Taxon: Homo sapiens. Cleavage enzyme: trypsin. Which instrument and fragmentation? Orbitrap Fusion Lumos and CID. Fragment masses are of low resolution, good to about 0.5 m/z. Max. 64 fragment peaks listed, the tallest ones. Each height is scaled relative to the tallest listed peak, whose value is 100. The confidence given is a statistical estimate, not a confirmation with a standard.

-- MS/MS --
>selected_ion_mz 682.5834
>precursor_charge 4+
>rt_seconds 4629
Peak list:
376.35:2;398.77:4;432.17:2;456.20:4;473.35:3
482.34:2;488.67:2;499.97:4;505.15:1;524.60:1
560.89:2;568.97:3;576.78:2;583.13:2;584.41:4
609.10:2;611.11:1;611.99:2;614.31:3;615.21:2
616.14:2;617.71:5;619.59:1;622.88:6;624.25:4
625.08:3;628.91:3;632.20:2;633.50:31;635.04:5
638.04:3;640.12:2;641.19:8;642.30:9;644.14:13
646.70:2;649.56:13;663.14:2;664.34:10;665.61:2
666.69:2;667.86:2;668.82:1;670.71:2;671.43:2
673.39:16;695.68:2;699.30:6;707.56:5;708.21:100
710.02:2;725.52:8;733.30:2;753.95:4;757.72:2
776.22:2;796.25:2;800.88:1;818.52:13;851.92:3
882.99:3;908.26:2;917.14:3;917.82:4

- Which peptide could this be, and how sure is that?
  [TMT6plex]-GVLDLDRPGEPAGEES[Phospho]PGPLQER, 0.99

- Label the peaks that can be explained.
  y5 at 642.30; y6 +G at 699.30; b4 at 614.31; b12(2+) at 725.52; b13(2+) +G at 753.95; b14(2+) +E at 818.52; b15(2+) +E at 882.99

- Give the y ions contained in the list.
  y5 and y6.

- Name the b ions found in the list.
  b4, b12, b13, b14 and b15.

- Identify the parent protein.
  Histone-lysine N-methyltransferase 2B (KMT2B, Q9UMN6), residues 2333 to 2355.

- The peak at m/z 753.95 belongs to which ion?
  m/z 753.95 = b13(2+); the first 13 residues (GVLDLDRPGEPAG), charge 2+.